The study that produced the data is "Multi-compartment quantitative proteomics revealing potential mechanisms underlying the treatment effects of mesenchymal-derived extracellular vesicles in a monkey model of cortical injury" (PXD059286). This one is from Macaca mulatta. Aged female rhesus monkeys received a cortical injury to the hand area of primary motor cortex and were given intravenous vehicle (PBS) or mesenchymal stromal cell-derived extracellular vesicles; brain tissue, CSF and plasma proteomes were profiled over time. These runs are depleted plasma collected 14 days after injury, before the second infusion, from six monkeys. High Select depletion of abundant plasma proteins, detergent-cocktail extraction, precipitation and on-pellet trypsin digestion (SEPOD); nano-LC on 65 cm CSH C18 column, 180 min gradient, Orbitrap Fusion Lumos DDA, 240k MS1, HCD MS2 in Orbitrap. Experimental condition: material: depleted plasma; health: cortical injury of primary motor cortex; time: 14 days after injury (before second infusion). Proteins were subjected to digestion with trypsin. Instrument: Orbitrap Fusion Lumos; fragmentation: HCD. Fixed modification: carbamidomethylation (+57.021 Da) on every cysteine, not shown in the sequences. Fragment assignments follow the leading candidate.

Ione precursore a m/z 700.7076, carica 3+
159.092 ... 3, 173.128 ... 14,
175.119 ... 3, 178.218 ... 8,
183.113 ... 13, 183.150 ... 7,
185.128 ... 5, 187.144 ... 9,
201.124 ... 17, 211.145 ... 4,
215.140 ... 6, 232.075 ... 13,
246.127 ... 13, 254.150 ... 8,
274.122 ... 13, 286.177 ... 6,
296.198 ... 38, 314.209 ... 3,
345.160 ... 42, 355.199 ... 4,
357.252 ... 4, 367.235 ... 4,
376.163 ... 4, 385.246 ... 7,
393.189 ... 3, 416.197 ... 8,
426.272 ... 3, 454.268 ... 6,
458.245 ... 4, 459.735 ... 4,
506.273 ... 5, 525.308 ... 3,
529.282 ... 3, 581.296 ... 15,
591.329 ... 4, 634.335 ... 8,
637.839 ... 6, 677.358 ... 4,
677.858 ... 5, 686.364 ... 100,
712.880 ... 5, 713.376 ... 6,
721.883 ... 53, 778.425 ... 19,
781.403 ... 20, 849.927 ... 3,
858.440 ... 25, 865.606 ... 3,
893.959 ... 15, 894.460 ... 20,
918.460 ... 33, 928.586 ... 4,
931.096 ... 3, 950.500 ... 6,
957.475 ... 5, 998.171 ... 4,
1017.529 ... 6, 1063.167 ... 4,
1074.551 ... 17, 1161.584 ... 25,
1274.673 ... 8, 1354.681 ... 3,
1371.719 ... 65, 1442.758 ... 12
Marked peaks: imm. W at 159.09 | a2 at 173.13 | y1 at 175.12 | b2-H2O at 183.11 | internal-PL-CO at 183.15 | internal-LA at 185.13 | internal-TL-CO at 187.14 | b2 at 201.12 | internal-PL at 211.15 | internal-TL at 215.14 | internal-AC at 232.08 | internal-CL-CO at 246.13 | internal-CL at 274.12 | internal-TLA at 286.18 | b3-H2O at 296.20 | b3 at 314.21 | internal-LAC at 345.16 | internal-PLSG at 355.20 | a4 at 357.25 | b4-H2O at 367.24 | y2-NH3 at 376.16 | b4 at 385.25 | y2 at 393.19 | internal-ACLA at 416.20 | internal-PLSGV at 454.27 | internal-LACL at 458.25 | y6^2+ at 459.74 | y3 at 506.27 | y9^2+ at 581.30 | internal-PLSGVH at 591.33 | y4 at 634.34 | y10^2+ at 637.84 | y11-H2O^2+ at 677.36 | y11-H2O^2+ isotope at 677.86 | y11^2+ at 686.36 | y12-H2O^2+ at 712.88 | y12-NH3^2+ at 713.38 | y12^2+ at 721.88 | y13^2+ at 778.43 | y5 at 781.40 | y14-NH3^2+ at 849.93 | y14^2+ at 858.44 | y15^2+ at 893.96 | y15^2+ isotope at 894.46 | y6 at 918.46 | y16^2+ at 950.50 | y7 at 1017.53 | y8 at 1074.55 | y9 at 1161.58 | y10 at 1274.67 | y11 at 1371.72 | y12 at 1442.76
First choice: VTLACLAPLSGVHFQLW(diox)R (90%)
Chemical formula: C96H150N26O25S
Calculated mass: 2099.0986 Da
Error: +1.1 ppm
Observed mass: 2099.101 Da
Order not shown by the fragments: V1-T2